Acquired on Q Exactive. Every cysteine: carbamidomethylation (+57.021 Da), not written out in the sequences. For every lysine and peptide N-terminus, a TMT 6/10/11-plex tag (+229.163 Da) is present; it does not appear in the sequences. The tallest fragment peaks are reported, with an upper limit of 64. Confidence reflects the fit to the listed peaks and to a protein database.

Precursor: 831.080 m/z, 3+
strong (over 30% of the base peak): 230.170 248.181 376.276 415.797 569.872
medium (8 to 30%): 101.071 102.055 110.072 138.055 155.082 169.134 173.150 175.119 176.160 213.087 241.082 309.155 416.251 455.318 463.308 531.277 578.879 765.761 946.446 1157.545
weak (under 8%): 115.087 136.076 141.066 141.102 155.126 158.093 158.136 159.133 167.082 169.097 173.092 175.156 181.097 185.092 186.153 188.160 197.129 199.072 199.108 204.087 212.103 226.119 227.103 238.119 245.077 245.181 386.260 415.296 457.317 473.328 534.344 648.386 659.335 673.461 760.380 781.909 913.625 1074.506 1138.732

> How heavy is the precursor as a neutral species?
2490.218 Da. Working: subtract the proton mass 1.00728 from the m/z, then multiply by 3.

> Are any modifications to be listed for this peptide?
Yes, the peptide bears phosphorylation on T8 and phosphorylation on T12.

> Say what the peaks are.
- 376.28: y1
- 415.80: y3^2+
- 416.25: b1
- 531.28: b2
- 659.34: b3
- 760.38: b4
- 946.45: b6
- 1074.51: b7
- 913.63: y4-H3PO4
- 457.32: y4-H3PO4^2+
- 1138.73: y7-H3PO4
- 569.87: y7-H3PO4^2+
- 1157.55: b8-H3PO4
- 226.12: internal-PGA
- 101.07: imm. Q
- 230.17: intact tag

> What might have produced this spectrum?
  WDQTADQT(+79.97)PGAT(+79.97)PKK | 99%

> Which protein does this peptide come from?
Splicing factor 3B subunit 1 (SF3B1, O75533), residues 200 to 214.

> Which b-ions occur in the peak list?
b1, b2, b3, b4, b6 and b7.

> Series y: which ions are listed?
y1 and y3.